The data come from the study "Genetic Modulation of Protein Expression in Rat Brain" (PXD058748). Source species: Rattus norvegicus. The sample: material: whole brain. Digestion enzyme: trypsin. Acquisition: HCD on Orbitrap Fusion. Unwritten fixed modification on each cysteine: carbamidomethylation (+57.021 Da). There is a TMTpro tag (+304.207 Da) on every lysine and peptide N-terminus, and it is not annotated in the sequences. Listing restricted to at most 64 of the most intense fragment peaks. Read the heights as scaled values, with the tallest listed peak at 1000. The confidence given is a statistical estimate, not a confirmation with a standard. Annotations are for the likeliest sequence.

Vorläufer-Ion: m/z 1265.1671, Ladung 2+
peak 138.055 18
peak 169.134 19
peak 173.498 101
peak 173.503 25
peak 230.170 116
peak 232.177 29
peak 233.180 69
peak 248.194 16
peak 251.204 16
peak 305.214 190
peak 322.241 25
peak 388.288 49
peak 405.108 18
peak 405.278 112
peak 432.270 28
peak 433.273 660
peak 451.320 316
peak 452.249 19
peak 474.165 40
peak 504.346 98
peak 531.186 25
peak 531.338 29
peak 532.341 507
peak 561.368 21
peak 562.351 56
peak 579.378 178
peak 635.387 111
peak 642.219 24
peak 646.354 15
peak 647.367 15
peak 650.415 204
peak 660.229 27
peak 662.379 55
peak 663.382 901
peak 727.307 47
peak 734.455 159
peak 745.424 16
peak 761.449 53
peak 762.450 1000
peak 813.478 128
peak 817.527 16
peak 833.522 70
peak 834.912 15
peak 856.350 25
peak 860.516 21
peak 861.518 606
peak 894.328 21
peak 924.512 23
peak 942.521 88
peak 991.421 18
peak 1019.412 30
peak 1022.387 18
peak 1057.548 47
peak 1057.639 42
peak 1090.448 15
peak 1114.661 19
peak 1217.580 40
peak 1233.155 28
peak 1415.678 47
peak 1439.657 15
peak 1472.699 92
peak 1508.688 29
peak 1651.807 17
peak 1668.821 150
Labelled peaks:
y1 +K: 451.320
y2 +Q: 579.378
y3 +A: 650.415
y4 +Y: 813.478
y5 +E: 942.521
y6 +D: 1057.548
y7 +C: 1217.580
y9 +PT: 1415.678
y10 +G: 1472.699
y12 +PV: 1668.821
y12++: 834.912
b1 +Q: 433.273
b2 +V: 532.341
b3 +M: 663.382
b4 +V: 762.450
b5 +V: 861.518
b7 +PV: 1057.639
b8 +G: 1114.661
y2-H2O: 561.368
y2-NH3: 562.351
y5-H2O: 924.512
y12-NH3: 1651.807
b3-NH3: 646.354
b4-NH3: 745.424
a1: 405.278
a2: 504.346
a3: 635.387
a4: 734.455
a5: 833.522
int(CDE): 405.108
int(PVGPT): 452.249
int(PTCD): 474.165
cleaved tag: 305.214
Proposed peptides:
1. QVMVVPVGPTCDEYAQK: 0.99
Monoisotopic mass: 2528.3264 Da | Share of listed intensity explained: 85% | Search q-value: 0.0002